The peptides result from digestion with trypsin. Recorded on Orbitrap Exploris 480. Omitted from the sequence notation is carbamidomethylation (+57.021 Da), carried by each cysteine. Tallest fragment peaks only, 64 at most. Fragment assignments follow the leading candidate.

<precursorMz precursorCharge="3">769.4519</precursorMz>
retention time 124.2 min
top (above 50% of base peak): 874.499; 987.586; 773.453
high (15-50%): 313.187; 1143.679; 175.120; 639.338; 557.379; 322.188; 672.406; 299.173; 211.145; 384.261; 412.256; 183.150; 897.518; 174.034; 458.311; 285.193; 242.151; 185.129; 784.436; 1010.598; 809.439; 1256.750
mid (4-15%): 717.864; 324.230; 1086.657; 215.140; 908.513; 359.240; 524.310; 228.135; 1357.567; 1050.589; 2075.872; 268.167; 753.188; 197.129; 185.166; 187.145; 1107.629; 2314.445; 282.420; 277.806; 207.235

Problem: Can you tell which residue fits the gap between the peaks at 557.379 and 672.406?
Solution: The spacing comes out at 115.027. That corresponds to aspartate (D), residue mass 115.027.

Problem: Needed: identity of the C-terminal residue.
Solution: Arginine, i.e. R.

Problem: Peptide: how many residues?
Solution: It has 23 residues.

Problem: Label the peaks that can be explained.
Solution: 175.120 = y1+; 359.240 = y3+; 458.311 = y4+; 557.379 = y5+; 672.406 = y6+; 773.453 = y7+; 874.499 = y8+; 987.586 = y9+; 1086.657 = y10+; 1143.679 = y11+; 1256.750 = y12+; 185.129 = b2+; 242.151 = b3+; 313.187 = b4+; 412.256 = b5+; 1050.589 = b11+; 285.193 = a4+; 384.261 = a5+; 183.150 = internal PI-CO; 187.145 = internal IT-CO; 197.129 = internal VP; 211.145 = internal PI; 215.140 = internal IT; 228.135 = internal GAV; 268.167 = internal AVP; 324.230 = internal PIL; 524.310 = internal PILAE; 639.338 = internal PILAED

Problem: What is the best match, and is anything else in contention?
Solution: ALGAVPILAEDLGVITTDVVALR, probability 99%

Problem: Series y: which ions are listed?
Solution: y1, y3, y4, y5, y6, y7, y8, y9, y10, y11 and y12.